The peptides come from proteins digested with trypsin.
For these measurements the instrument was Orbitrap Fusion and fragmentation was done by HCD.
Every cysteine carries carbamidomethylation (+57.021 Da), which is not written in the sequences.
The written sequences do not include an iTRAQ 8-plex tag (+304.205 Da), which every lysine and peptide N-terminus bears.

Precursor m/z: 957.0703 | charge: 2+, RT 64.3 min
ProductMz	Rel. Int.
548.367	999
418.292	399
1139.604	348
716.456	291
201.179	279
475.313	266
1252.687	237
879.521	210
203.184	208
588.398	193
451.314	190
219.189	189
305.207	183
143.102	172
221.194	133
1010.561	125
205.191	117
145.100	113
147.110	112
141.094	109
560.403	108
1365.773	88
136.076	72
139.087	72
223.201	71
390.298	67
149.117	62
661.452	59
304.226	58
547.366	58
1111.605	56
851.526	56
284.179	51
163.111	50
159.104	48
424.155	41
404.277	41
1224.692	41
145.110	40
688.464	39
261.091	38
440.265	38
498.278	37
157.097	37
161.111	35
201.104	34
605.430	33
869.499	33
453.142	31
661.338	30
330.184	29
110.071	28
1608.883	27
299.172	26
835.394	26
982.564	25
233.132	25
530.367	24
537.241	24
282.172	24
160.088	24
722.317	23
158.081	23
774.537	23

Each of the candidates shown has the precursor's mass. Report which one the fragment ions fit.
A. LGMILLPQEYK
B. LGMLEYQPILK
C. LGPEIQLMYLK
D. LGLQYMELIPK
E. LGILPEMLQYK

Option D, LGLQYMELIPK.

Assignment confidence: 99%
Peak labels: 136.076 -> immonium Y, 261.091 -> internal-ME, 299.172 -> internal-GLQ, 390.298 -> a1, 418.292 -> b1, 424.155 -> internal-YME, 451.314 -> y1, 475.313 -> b2, 548.367 -> y2, 560.403 -> a3, 588.398 -> b3, 661.452 -> y3, 688.464 -> a4, 716.456 -> b4, 774.537 -> y4, 851.526 -> a5, 879.521 -> b5, 982.564 -> a6, 1010.561 -> b6, 1111.605 -> a7, 1139.604 -> b7, 1224.692 -> a8, 1252.687 -> b8, 1365.773 -> b9